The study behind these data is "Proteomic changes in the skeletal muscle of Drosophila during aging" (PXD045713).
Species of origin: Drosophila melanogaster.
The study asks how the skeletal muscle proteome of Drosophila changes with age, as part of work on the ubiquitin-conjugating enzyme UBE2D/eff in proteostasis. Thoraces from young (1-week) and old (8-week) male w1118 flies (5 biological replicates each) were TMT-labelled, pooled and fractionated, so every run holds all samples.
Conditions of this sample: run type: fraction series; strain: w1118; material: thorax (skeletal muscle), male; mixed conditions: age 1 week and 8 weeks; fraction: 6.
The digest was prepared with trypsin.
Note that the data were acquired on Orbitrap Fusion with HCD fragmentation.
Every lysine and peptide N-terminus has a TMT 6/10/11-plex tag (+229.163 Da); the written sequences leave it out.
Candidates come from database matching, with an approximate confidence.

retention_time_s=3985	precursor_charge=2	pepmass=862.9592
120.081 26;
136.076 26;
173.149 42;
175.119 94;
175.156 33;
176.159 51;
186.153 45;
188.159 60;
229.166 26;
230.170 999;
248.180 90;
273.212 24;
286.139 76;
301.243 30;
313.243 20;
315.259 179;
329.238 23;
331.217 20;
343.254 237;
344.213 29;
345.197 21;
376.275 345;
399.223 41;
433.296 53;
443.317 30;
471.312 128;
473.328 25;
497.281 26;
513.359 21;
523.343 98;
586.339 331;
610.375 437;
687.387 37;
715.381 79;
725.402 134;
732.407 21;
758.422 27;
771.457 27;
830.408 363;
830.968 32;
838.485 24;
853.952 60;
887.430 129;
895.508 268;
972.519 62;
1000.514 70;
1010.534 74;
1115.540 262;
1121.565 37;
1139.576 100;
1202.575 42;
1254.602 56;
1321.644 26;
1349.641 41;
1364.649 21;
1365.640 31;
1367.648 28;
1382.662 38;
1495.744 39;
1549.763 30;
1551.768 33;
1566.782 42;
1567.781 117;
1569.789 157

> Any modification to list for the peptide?
No modifications to list.

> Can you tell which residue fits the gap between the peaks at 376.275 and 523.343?
The difference is 147.068, which corresponds to phenylalanine (F), residue mass 147.068.

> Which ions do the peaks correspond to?
y1 +K 376.275; y2 +F 523.343; y3 +S 610.375; y4 +D 725.402; y5 +I 838.485; y6 +G 895.508; y7 +D 1010.534; y8 +E 1139.576; y9 +D 1254.602; y10 +Q 1382.662; b1 +L 343.254; b2 +Q 471.312; b3 +D 586.339; b4 +E 715.381; b5 +D 830.408; b6 +G 887.430; b7 +I 1000.514; b8 +D 1115.540; b9 +S 1202.575; b10 +F 1349.641; y8-H2O 1121.565; y10-H2O 1364.649; y10-NH3 1365.640; a1 315.259; a2 443.317; a4 687.387; a7 972.519; a10 1321.644; precursor-H2O 2+ 853.952; internal DGI 286.139; imm. F 120.081; whole tag 230.170

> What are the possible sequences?
LQDEDGIDSFK
Probability: 99%

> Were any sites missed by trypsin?
Missed sites: 0.